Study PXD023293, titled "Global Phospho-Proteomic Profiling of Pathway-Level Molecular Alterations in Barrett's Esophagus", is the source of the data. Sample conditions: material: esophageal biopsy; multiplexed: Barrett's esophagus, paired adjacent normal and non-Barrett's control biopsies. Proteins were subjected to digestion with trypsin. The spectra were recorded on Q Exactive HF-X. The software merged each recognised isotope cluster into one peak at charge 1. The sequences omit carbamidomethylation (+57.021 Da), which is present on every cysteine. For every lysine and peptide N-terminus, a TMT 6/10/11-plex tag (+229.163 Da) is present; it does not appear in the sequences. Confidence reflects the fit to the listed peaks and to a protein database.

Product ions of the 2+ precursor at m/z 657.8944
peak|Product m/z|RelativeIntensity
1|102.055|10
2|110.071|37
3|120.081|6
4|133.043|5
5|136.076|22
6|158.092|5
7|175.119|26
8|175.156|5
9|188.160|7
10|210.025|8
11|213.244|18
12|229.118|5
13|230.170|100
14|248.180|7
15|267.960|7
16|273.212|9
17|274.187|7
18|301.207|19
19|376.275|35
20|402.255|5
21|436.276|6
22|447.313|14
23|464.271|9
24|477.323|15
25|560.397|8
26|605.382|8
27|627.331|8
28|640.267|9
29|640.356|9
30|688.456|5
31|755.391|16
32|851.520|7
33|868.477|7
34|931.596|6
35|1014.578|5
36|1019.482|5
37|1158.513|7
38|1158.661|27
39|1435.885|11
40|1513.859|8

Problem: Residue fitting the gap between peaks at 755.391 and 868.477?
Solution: Spacing 113.086 -> leucine or isoleucine (L/I), residue mass 113.084.

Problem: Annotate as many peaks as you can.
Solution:
  376.275 y1+ +K
  447.313 y2+ +A
  560.397 y3+ +L
  688.456 y4+ +Q
  851.520 y5+ +Y
  1014.578 y6+ +Y
  301.207 b1+ +A
  464.271 b2+ +Y
  627.331 b3+ +Y
  755.391 b4+ +Q
  868.477 b5+ +L
  273.212 a1+
  436.276 a2+
  136.076 imm. Y
  230.170 whole tag

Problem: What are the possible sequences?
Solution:
#1 AYYQLAK (99%)